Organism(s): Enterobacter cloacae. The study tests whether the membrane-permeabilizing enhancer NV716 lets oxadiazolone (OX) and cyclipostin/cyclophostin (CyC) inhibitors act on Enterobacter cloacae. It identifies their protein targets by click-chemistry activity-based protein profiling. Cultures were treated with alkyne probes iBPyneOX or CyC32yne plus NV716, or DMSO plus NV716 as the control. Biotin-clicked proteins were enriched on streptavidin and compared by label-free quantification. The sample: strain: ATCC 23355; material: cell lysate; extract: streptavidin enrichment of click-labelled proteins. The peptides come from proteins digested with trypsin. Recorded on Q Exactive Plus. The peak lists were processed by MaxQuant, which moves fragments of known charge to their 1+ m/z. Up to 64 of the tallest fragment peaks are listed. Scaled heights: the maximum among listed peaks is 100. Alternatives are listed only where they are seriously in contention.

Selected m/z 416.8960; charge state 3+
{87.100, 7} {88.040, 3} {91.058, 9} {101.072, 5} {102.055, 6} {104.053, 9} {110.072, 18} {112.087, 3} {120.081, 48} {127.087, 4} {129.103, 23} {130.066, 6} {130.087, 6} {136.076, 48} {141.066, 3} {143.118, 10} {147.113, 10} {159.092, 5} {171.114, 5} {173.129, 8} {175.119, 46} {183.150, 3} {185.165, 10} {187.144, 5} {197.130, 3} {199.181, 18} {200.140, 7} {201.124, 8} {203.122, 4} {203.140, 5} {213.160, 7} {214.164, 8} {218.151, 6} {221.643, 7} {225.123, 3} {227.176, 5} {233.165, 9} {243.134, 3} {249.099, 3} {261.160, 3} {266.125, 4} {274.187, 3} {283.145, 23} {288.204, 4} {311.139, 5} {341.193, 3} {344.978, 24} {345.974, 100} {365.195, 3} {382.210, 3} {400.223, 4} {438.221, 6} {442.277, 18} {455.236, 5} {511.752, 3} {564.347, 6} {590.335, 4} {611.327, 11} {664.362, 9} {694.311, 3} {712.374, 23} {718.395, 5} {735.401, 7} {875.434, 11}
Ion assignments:
- y1 +K, 147.113
- y2 +H[Carbamidomethyl], 341.193
- y3 +N, 455.236
- y5 +GV, 611.327
- y6 +T, 712.374
- y7 +Y, 875.434
- y7++, 438.221
- y8++ +F, 511.752
- b2 +IL, 227.176
- y1-H2O, 129.103
- y1-NH3, 130.087
- a2, 199.181
- H immonium, 110.072
- F immonium, 120.081
- Y immonium, 136.076
Putative peptide: ILFYTGVNH[Carbamidomethyl]K (90%)
Mods: carbamidomethylation on H9
Chemical formula: C59H89N15O15
Calculated monoisotopic mass: 1247.6663 Da
Precursor neutral mass: 1247.666 Da
Order taken from the database: G6-V7